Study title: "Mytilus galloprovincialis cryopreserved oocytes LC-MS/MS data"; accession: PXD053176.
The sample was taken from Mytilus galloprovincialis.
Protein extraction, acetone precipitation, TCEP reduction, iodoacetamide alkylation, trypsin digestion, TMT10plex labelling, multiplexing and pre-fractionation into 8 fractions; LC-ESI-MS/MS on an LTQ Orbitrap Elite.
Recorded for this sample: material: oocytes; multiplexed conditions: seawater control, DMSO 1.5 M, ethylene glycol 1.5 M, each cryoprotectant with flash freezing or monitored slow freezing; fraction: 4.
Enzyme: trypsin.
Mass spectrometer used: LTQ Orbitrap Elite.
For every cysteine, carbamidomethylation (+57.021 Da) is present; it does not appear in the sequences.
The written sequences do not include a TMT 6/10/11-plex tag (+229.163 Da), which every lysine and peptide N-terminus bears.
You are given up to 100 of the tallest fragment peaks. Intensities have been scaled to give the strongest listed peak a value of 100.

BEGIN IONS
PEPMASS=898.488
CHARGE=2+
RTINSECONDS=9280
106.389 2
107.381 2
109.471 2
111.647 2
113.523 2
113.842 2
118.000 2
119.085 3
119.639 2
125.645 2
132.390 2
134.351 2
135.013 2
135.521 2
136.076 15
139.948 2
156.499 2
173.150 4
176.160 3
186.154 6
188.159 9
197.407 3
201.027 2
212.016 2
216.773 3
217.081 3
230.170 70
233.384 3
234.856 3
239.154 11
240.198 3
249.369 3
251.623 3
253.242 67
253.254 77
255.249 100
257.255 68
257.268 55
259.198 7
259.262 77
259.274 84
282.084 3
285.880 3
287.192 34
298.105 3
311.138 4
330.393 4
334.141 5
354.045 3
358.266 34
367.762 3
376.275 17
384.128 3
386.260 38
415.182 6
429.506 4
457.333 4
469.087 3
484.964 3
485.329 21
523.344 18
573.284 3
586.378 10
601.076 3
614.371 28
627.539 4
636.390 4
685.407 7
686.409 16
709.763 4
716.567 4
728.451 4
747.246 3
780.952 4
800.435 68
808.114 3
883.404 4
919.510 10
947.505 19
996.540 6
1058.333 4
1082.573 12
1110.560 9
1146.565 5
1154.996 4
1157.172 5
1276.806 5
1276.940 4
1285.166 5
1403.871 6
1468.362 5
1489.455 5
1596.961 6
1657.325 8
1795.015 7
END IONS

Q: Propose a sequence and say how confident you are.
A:
#1 GVVEADFYYFK (prob. 99%)

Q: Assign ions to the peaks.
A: 136.08 (imm. Y), 230.17 (tag ion), 259.20 (a1), 287.19 (b1), 334.14 (internal ADF), 358.27 (a2), 376.28 (y1), 386.26 (b2), 415.18 (internal VEAD), 457.33 (a3), 485.33 (b3), 523.34 (y2), 586.38 (a4), 614.37 (b4), 685.41 (b5), 686.41 (y3), 800.44 (b6), 919.51 (a7), 947.51 (b7), 996.54 (y5), 1082.57 (a8), 1110.56 (b8)

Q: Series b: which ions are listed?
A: b1, b2, b3, b4, b5, b6, b7 and b8.

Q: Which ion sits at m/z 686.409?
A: The ion at m/z 686.409 is y3, corresponding to the last 3 residues (YFK), charge 1+.

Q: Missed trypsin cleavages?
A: The peptide contains none.

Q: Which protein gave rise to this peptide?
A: Vitellogenin (MGAL_10B083961, A0A8B6F3S5), residues 966 to 976.